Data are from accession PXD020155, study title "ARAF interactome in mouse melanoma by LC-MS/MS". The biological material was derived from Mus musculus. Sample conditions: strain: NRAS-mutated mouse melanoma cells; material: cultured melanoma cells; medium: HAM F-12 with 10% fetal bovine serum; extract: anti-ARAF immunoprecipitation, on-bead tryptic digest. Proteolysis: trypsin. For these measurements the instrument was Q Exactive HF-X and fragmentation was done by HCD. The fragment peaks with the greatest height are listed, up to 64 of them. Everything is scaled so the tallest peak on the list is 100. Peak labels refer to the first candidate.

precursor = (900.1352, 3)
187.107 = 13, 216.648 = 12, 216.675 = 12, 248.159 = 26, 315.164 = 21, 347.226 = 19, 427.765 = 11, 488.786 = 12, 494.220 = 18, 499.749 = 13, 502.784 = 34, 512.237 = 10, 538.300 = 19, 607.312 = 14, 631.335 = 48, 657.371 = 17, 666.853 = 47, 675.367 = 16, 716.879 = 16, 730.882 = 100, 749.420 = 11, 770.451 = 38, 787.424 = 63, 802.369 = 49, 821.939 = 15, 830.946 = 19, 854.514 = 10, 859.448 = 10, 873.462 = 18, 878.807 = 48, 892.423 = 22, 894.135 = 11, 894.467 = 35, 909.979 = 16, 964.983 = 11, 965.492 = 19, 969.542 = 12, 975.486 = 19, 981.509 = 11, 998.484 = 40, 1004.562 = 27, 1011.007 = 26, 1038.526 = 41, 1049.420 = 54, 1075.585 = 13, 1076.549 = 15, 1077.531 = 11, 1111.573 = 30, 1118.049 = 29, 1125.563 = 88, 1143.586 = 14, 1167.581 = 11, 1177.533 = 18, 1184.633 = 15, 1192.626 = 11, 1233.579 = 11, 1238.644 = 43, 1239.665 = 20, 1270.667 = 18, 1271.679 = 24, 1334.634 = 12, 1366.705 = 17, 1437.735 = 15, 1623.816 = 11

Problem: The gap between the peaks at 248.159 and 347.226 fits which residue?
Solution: The distance between the peaks is 99.067, which fits the residue mass of valine (V), 99.068.

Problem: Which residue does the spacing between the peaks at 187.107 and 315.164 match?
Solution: Difference 128.057, in line with glutamine (Q) (residue mass 128.059).

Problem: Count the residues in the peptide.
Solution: Residues: 26.

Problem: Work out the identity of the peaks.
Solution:
b14²⁺	730.882
y11	1125.563
b15²⁺	787.424
b12²⁺	631.335
b13²⁺	666.853
y12	1238.644
y10	1038.526
b7	770.451
precursor-NH3³⁺	894.467
b9²⁺	502.784
b22-H2O²⁺	1118.049
b9	1004.562
y2	248.159
b20²⁺	1011.007
b3	315.164
y3	347.226
b10²⁺	538.300
b16²⁺	830.946
y19²⁺ M+1	965.492
b19²⁺	975.486
y13	1366.705
b6	657.371
b18²⁺	909.979
y14	1437.735
b16-H2O²⁺	821.939
b21²⁺	1076.549
b2	187.107
b10	1075.585
precursor-H2O³⁺	894.135
y23²⁺	1192.626
y9	981.509
y19²⁺	964.983
y7	749.420
y16	1623.816
b23-H2O²⁺	1167.581
b17²⁺	859.448

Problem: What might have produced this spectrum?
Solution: SVQVSRLPHAGEAQLSGTMAMTVVTK (99%)

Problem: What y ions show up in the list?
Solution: y2, y3, y7, y9, y10, y11, y12, y13, y14, y16, y19 and y23.

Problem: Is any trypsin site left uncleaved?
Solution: Uncut after R6; total 1.

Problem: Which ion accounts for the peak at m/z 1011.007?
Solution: The ion b20²⁺ accounts for m/z 1011.007: the first 20 residues (SVQVSRLPHAGEAQLSGTMA), charge 2+.